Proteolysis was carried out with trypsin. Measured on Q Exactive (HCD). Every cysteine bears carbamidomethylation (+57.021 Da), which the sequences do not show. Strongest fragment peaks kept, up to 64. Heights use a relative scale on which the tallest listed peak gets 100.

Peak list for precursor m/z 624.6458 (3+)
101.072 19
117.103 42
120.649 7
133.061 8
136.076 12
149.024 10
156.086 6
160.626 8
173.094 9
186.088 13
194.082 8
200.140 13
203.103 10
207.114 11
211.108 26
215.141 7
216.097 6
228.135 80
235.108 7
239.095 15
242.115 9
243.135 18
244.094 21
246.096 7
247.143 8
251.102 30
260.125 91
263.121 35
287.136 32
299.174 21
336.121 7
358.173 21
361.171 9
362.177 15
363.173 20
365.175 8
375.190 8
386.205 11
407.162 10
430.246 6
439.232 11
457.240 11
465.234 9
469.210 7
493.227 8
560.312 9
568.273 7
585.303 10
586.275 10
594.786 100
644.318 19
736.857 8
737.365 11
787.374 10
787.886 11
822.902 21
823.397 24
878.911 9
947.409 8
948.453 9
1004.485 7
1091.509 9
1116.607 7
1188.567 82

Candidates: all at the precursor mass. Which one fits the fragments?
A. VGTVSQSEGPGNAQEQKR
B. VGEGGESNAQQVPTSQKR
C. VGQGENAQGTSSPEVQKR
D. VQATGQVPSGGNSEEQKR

D

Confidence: 99%
Interpreted peaks:
  594.786 y11++
  1188.567 y11
  228.135 b2
  287.136 int TGQ
  211.108 b2-NH3
  823.397 y16++ isotope
  299.174 b3
  358.173 int QATG
  822.902 y16++
  644.318 y12++
  101.072 imm(Q)
  186.088 int GQ
  200.140 a2
  457.240 b5
  737.365 y14++ isotope
  386.205 int EQK
  439.232 b5-H2O
  585.303 b6
  787.374 y15++
  586.275 y11-NH3++
  1091.509 y10
  242.115 int PSG
  465.234 y8-H2O++
  560.312 y4
  173.094 int AT
  736.857 y14++
  568.273 b6-NH3
  1004.485 y9